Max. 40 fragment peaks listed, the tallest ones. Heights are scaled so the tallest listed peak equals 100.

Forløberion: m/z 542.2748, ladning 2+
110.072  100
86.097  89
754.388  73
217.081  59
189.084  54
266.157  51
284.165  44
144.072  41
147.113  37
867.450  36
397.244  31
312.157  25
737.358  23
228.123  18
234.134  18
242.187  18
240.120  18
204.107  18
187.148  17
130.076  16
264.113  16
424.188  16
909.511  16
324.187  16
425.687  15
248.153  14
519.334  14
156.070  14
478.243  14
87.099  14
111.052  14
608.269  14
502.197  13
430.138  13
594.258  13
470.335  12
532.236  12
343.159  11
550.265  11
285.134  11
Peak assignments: 86.10: immonium L/I, 87.10: immonium L/I isotope, 110.07: immonium H, 147.11: y1, 189.08: a2, 217.08: b2, 266.16: y2-H2O, 284.17: y2, 312.16: b3-H2O, 343.16: LND internal, 397.24: y3, 737.36: y6-NH3, 754.39: y6, 867.45: y7
Best candidate: DTLNDQLHK (very strong)
Modifications: none
Calculated mass: 1082.5356 Da
Intensity explained: 61%
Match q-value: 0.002
From protein: Phosphotransferase (LOC551005, A0A7M7LLV0)
Protein positions: 61-69
Specificity: one end was not made by the enzyme

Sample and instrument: Species sampled: Apis mellifera. Recorded for this sample: material: sperm; time: adult male, 2-3 weeks after emergence; method: MudPIT, strong cation exchange then C18, Agilent QTOF. Digestion of the proteins employed trypsin.